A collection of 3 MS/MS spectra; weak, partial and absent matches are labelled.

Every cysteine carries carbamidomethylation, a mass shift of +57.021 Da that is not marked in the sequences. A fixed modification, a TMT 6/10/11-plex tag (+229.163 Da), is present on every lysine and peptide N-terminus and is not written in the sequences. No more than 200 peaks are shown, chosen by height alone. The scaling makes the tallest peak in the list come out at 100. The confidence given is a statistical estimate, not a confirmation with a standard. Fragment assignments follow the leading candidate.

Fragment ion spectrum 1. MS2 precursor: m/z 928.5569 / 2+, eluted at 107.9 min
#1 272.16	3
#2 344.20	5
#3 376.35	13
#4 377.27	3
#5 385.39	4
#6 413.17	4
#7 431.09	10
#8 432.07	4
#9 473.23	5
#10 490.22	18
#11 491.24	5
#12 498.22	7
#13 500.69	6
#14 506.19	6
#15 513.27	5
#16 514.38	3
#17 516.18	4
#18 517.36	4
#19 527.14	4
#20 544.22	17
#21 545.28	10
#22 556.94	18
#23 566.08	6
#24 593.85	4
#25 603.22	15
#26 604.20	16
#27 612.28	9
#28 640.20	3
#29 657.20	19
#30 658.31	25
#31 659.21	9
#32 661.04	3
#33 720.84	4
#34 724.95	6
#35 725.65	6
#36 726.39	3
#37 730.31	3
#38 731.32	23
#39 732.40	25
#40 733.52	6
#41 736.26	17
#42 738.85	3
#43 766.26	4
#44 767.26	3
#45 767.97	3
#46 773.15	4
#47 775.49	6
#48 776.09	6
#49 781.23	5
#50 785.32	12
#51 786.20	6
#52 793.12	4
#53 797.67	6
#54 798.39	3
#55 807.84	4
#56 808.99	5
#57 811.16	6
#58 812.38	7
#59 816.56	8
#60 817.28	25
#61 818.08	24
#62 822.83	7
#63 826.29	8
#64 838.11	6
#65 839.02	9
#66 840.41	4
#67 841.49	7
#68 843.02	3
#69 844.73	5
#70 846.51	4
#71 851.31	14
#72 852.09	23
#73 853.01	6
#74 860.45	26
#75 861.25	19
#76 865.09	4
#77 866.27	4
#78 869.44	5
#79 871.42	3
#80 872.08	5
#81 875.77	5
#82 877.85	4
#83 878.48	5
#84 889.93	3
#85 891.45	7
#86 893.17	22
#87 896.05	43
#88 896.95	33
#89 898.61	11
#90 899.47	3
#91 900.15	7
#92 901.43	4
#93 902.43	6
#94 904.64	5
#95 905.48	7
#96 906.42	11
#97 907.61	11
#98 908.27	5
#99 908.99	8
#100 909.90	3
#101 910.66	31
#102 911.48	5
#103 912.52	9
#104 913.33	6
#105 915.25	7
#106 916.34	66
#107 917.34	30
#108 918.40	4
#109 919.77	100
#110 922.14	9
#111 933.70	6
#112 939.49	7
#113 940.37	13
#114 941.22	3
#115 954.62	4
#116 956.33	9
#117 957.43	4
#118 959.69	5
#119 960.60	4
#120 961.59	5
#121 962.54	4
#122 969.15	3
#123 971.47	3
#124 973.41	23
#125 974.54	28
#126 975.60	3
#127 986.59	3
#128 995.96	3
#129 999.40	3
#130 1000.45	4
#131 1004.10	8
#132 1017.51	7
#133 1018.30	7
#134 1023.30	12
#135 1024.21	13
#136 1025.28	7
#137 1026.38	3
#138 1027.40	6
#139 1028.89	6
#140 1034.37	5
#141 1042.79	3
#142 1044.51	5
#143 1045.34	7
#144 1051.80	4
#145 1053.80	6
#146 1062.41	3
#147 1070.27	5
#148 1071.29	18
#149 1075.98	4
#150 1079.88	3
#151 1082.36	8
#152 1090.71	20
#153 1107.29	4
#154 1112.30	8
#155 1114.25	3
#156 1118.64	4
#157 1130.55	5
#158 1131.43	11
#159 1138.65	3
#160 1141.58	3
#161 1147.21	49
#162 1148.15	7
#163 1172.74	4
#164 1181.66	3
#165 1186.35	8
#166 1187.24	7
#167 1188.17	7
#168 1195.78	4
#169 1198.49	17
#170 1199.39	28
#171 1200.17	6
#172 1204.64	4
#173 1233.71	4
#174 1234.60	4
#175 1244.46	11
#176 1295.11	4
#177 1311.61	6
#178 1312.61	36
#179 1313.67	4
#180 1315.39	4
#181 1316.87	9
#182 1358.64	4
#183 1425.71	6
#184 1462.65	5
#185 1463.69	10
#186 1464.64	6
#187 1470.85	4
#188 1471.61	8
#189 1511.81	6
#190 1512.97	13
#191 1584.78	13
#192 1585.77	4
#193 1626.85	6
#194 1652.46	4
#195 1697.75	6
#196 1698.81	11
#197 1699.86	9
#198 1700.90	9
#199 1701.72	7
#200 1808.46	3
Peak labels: 272.16: y2; 385.39: y3; 498.22: y4; 612.28: y5; 1198.49: y10; 1511.81: y13; 344.20: b1; 431.09: b2; 544.22: b3; 657.20: b4; 785.32: b5; 916.34: b6; 1017.51: b7; 1130.55: b8; 1470.85: b11; 413.17: b2-H2O; 898.61: b6-H2O; 432.07: b2+i; 786.20: b5+i; 917.34: b6+i
Ranked matches:
#1 NSLIQMTILNLLPR selected as M+1	75%
#2 NSLIQ(+0.98)MTILNLLPR	15%
#3 N(+0.98)SLIQMTILNLLPR	5%
The 1 Da shift has two readings: isotope or deamidation.
Protein's organism: Mus musculus | Neutral mass: 1855.099 Da (M+1 peak)

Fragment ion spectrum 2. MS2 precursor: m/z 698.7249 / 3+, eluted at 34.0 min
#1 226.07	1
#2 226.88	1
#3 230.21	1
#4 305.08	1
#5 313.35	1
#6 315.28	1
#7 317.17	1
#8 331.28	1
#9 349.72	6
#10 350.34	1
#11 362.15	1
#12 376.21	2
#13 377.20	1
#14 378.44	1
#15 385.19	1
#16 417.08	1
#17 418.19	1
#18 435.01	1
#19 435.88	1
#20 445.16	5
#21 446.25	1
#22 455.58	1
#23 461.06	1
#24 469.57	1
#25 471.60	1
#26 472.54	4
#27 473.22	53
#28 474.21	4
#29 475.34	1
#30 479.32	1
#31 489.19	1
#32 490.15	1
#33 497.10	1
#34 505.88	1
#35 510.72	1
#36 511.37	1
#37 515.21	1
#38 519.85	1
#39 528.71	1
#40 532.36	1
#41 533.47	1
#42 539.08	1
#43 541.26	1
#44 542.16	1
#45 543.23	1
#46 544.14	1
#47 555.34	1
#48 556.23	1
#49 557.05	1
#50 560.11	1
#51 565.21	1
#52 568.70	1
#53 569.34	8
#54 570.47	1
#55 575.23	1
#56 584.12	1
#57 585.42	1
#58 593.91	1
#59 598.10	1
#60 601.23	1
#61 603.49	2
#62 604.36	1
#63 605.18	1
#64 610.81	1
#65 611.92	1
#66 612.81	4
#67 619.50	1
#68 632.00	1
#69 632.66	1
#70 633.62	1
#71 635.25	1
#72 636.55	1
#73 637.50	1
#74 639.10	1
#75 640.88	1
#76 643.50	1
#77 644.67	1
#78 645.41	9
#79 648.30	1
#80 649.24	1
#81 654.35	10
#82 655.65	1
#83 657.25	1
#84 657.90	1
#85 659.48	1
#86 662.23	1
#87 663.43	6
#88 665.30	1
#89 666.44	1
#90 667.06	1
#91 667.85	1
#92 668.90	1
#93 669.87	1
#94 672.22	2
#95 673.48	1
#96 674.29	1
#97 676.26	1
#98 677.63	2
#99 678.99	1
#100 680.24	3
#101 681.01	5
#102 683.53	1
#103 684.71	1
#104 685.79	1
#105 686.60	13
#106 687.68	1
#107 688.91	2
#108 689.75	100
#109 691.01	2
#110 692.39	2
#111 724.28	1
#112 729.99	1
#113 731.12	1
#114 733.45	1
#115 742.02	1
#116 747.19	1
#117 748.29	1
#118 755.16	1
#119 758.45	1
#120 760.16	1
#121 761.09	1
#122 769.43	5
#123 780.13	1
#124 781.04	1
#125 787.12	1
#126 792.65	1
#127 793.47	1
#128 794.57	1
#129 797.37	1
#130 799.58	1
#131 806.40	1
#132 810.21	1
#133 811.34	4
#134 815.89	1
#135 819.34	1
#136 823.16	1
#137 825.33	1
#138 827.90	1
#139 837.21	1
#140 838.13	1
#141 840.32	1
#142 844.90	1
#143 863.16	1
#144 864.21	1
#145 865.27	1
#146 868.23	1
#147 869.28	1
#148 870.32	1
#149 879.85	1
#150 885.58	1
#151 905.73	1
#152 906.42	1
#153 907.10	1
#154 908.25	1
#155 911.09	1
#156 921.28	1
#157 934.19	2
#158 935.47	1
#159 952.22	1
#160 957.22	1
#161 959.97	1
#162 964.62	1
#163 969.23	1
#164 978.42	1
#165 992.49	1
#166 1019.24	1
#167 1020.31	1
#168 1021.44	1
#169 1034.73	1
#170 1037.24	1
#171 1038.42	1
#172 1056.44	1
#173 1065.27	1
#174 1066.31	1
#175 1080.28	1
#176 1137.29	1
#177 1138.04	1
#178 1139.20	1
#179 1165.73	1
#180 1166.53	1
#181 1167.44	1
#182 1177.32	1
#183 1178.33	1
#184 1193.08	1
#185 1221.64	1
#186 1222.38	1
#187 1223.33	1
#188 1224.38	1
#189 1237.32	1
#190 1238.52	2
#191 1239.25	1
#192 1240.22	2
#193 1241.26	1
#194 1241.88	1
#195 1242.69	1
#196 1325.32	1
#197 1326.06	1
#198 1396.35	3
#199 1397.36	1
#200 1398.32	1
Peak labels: 376.21: y1; 473.22: y2; 349.72: y4^2; 769.43: y5; 445.16: b3; 569.34: b11^2; 612.81: b12^2; 663.43: b13^2; 811.34: b16^2; 654.35: b13-H2O^2; 689.75: b14-H2O^2; 377.20: y1+i; 446.25: b3+i; 474.21: y2+i
Ranked matches:
#1 SGAPPPSGSAVSTAPQPK	90%
Mods: only the fixed ones | Molecular formula: C86[13C]8H154N22[15N]2O29 | Calculated mass: 2093.1523 Da | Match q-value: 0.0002 | Protein's organism: Mus musculus | Neutral mass: 2093.153 Da

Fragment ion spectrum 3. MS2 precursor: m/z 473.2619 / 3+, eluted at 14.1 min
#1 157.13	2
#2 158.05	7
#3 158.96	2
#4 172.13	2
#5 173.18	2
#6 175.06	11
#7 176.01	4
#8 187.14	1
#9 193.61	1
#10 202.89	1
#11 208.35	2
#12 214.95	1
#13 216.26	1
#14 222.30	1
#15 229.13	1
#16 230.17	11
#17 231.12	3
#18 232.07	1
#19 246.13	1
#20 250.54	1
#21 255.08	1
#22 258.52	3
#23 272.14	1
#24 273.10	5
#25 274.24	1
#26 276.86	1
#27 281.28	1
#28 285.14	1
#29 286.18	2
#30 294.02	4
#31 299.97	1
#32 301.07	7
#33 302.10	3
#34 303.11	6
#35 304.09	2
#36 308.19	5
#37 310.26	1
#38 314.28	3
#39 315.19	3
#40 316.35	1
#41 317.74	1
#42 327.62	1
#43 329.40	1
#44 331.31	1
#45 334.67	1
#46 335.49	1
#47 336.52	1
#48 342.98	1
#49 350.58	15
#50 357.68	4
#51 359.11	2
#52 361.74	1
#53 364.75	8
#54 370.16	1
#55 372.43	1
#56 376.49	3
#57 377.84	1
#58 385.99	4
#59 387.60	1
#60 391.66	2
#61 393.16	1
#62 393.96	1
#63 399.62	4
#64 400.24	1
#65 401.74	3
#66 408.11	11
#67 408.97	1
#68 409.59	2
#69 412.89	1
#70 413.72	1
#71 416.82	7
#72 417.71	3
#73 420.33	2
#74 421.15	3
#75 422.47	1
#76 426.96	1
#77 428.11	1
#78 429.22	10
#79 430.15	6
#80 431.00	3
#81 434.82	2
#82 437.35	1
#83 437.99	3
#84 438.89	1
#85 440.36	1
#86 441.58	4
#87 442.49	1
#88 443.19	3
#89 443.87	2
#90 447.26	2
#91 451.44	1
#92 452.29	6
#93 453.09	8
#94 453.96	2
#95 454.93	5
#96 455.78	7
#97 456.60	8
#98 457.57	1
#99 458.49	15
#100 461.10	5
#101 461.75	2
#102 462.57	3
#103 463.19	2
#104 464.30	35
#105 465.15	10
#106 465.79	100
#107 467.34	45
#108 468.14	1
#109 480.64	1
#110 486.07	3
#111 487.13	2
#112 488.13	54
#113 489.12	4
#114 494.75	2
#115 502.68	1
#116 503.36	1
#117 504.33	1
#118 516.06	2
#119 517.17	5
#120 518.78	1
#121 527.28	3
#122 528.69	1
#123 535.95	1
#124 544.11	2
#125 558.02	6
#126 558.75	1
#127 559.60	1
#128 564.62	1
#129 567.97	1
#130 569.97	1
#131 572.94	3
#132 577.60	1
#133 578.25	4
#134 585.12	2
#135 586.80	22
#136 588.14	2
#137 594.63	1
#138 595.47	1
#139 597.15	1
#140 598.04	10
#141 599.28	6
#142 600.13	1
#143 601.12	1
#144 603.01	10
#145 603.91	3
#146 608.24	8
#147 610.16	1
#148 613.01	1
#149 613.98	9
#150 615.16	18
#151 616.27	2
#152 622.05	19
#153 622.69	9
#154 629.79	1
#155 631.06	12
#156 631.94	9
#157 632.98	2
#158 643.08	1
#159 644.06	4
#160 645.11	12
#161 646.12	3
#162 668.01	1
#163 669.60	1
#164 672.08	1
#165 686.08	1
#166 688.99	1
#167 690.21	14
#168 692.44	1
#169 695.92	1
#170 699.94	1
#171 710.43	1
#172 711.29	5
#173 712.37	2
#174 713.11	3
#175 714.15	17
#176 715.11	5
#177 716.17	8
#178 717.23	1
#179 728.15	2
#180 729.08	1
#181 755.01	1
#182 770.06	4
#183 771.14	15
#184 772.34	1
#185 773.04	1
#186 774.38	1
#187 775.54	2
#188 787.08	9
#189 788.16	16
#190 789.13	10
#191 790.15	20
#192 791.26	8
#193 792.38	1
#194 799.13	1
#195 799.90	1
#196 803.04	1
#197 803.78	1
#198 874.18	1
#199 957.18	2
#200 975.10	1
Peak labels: 175.06: y1; 303.11: y3; 488.13: y5; 690.21: y7; 443.19: b2; 615.16: b4; 364.75: b5^2; 408.11: b6^2; 465.79: b7^2; 586.80: b10^2; 622.05: b11^2; 711.29: b5-NH3; 467.34: precursor-H2O^3; 489.12: y5+i; 616.27: b4+i; 712.37: b5-NH3+i
Ranked matches:
#1 RGTALSN(+0.98)GQGAR	99%
Mods: deamidation on N7 | Molecular formula: C54[13C]4H101N20[15N]O20 | Calculated mass: 1416.7636 Da | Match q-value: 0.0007 | Protein's organism: Mus musculus | Neutral mass: 1416.764 Da

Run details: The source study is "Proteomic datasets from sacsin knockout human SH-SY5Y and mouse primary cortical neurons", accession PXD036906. The biological source of the sample is Mus musculus. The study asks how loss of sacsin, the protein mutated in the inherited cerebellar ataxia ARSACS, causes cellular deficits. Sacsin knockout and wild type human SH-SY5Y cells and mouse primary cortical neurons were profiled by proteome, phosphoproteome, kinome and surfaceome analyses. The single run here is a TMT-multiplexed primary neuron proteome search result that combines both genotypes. enzyme=trypsin. Note that fragmentation was by CID. Expect fragment mass errors of up to 0.5 m/z.